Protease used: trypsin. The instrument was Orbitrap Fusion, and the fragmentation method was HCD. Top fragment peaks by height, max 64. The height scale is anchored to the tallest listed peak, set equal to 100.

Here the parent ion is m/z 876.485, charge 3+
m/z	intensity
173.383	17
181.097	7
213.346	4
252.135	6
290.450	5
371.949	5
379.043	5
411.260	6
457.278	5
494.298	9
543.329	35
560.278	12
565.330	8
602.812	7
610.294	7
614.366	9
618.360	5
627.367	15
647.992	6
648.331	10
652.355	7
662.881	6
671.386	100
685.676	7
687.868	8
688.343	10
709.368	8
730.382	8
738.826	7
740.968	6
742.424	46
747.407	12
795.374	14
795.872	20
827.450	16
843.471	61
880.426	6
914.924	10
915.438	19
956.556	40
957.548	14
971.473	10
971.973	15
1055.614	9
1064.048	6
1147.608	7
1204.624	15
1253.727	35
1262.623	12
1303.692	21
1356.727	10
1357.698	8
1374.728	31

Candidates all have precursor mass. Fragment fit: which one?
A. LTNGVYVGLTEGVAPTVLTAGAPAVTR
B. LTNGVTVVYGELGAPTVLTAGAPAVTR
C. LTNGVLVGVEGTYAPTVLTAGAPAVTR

LTNGVYVGLTEGVAPTVLTAGAPAVTR, option A. Compare the matched b and y ions: 15 for A, 12 for B and 12 for C.

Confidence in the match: 0.99
Assignments: {"411.260": "int. PTVL", "543.329": "y5", "614.366": "y6", "618.360": "y13-H2O^2", "627.367": "y13^2", "648.331": "b6", "662.881": "y14^2", "671.386": "y7", "730.382": "b7-NH3", "742.424": "y8", "747.407": "b7", "843.471": "y9", "956.556": "y10", "1147.608": "b11", "1204.624": "b12", "1253.727": "y13", "1303.692": "b13", "1356.727": "b14-H2O", "1357.698": "b14-NH3", "1374.728": "b14"}